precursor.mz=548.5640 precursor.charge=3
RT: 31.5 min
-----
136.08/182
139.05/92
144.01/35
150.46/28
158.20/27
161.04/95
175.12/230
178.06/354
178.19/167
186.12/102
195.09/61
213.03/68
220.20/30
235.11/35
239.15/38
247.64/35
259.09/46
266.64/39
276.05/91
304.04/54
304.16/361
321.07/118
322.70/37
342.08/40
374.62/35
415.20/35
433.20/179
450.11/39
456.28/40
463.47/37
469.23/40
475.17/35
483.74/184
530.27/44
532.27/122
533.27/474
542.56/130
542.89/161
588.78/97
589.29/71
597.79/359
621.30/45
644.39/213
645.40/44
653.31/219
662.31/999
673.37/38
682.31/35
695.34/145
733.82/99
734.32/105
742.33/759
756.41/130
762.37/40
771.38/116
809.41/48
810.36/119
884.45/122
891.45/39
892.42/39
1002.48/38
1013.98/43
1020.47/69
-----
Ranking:
- C[+57.0215]C[+57.0215]EEVRDYVEER, probability 99%
Modified residues: carbamidomethylation on C1 and carbamidomethylation on C2
Elemental formula: C65H102N20O26S2
Share of listed intensity explained: 66%
Cleavages seen: 11 of 11
Protein: Guanine nucleotide-binding protein G(T) subunit gamma-T1 (GNGT1, P63211)
Location: 36-47
Order taken from the database: none
Identified fragments:
136.08  imm(Y)
175.12  y1
259.09  internal-EE
266.64  y4(2+)
304.16  y2
321.07  b2
415.20  y3-18
433.20  y3
450.11  b3
475.17  b7(2+)
483.74  y7(2+)
532.27  y4
533.27  y8(2+)
542.56  p-18(3+)
542.89  p-17(3+)
588.78  y9-18(2+)
597.79  y9(2+)
653.31  y10-18(2+)
662.31  y10(2+)
695.34  y5
733.82  y11-17(2+)
734.32  y11-17(2+) isotope
742.33  y11(2+)
810.36  y6

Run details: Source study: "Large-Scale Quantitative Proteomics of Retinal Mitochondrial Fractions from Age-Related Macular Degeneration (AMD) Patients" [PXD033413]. This one is from Homo sapiens. Sample details: material: retinal pigment epithelium, organelle-enriched fraction; clinical group: early AMD (Minnesota Grading System stage 2). Proteins were proteolysed with trypsin. Recorded on Orbitrap Fusion Lumos.